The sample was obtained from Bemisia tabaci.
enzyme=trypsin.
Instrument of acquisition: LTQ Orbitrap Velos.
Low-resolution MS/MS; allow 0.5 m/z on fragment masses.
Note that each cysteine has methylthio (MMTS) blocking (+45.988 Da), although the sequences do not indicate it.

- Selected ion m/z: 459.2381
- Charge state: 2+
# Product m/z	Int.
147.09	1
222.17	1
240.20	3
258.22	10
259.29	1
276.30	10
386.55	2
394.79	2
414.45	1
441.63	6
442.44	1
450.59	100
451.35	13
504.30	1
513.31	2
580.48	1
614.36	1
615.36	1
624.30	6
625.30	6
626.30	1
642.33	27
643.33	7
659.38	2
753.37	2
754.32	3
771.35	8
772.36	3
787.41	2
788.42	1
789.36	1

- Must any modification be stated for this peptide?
  None to report.

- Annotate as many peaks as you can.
  147.09 (y1), 276.30 (y2), 513.31 (b4), 642.33 (b5), 771.35 (b6), 258.22 (y2-H2O), 624.30 (b5-H2O), 753.37 (b6-H2O), 754.32 (b6-NH3), 450.59 (p-H2O^2+), 643.33 (b5 isotope)

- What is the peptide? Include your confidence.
  QREVEEK (confidence 0.95)

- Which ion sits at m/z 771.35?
  The ion observed at m/z 771.35 is b6. It represents the first 6 residues (QREVEE), charge 1+.

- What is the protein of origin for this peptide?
  Troponin T (BEMITA_LOCUS5812, A0A9P0C9B1), residues 83 to 89.